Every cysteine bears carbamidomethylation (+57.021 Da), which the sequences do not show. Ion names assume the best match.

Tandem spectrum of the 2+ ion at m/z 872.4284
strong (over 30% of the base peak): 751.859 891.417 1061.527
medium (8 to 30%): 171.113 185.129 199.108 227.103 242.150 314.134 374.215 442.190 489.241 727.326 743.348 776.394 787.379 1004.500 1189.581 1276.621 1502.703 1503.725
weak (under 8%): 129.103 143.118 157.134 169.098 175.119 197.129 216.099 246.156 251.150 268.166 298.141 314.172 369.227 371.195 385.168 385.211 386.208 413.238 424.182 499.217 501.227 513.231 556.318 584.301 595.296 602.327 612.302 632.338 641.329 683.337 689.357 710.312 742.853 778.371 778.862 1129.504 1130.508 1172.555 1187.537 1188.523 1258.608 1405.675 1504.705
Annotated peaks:
  175.119 y1 +R
  246.156 y2 +A
  374.215 y4 +GA
  489.241 y5 +D
  602.327 y6 +L
  689.357 y7 +S
  776.394 y8 +S
  891.417 y9 +D
  1004.500 y10 +L
  1061.527 y11 +G
  1189.581 y12 +Q
  595.296 y12++
  1276.621 y13 +S
  1502.703 y15 +PE
  751.859 y15++
  787.379 y16++ +A
  171.113 b2 +VA
  242.150 b3 +A
  683.337 b7
  1172.555 y12-NH3
  1258.608 y13-H2O
  742.853 y15-H2O++
  743.348 y15-NH3++
  778.371 y16-H2O++
  778.862 y16-NH3++
  143.118 a2
  169.098 AP internal
  199.108 PE-CO internal
  216.099 SQ internal
  227.103 PE internal
  298.141 APE internal
  314.134 PES internal
  499.217 PESQG internal
  612.302 PESQGL internal
Leading candidate: VAAPESQGLDSSLDGAAR 0.90
Calculated mass: 1742.8435 Da
Cleavages seen: 14 of 17
Protein match: Transcription factor Sp6 (SP6, Q3SY56)
Protein positions: 194-211
Neutral mass: 1742.842 Da

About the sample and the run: The material is from Homo sapiens. Note that fragmentation was by HCD.